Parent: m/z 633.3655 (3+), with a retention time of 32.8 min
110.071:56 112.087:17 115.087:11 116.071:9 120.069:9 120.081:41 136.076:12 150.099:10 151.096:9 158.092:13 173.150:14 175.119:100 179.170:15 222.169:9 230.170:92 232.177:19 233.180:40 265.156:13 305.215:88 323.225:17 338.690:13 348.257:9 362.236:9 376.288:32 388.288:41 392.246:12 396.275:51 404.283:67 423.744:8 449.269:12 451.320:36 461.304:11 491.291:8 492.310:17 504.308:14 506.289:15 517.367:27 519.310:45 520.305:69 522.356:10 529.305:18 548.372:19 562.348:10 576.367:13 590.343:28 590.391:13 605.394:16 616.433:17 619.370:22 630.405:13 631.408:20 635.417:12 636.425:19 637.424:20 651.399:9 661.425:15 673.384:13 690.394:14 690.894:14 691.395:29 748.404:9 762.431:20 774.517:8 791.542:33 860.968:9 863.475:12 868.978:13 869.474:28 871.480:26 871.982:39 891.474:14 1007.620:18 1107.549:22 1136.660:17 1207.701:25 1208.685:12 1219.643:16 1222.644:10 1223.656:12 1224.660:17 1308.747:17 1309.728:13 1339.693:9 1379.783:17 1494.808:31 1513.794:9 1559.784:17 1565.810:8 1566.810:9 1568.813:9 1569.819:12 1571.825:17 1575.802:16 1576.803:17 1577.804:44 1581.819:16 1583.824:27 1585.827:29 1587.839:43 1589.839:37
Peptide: [TMTpro]-VDATAETDLAK[TMTpro]R
Chance of being right: 0.99
Modified residues: a TMTpro tag on the N-terminus and a TMTpro tag on K11; Molecular formula: C69[13C]14H142N18[15N]4O27; Theoretical neutral mass: 1897.0766 Da; Precursor mass error: -1.0 ppm; Explained intensity: 36%; Bond coverage: 8 of 11; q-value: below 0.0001; Source protein: Protein disulfide-isomerase A4 (PDIA4, P13667); Residues: 235-246; Observed mass: 1897.075 Da; Order taken from the database: T7-D8, L9-K11
Matched peaks: 112.087 -> immonium R-NH3; 158.092 -> y1-NH3; 175.119 -> y1; 305.215 -> tag ion; 376.288 -> a1; 396.275 -> y4 2+; 404.283 -> b1; 504.308 -> y6 2+; 519.310 -> b2; 562.348 -> a3; 590.343 -> b3; 590.391 -> y2-NH3; 661.425 -> y3-NH3; 673.384 -> b4-H2O; 690.394 -> y10 2+; 690.894 -> y10 2+ M+1; 691.395 -> b4; 762.431 -> b5; 774.517 -> y4-NH3; 791.542 -> y4; 863.475 -> a6; 891.474 -> b6; 1007.620 -> y6; 1107.549 -> b8; 1136.660 -> y7; 1207.701 -> y8; 1308.747 -> y9; 1379.783 -> y10; 1494.808 -> y11

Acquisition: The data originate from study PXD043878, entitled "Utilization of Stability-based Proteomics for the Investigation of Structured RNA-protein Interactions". Sample from Homo sapiens. Sample conditions: strain: LNCaP; material: nuclear lysate. The digesting enzyme was trypsin. How were the spectra acquired? On Orbitrap Exploris 480, using HCD.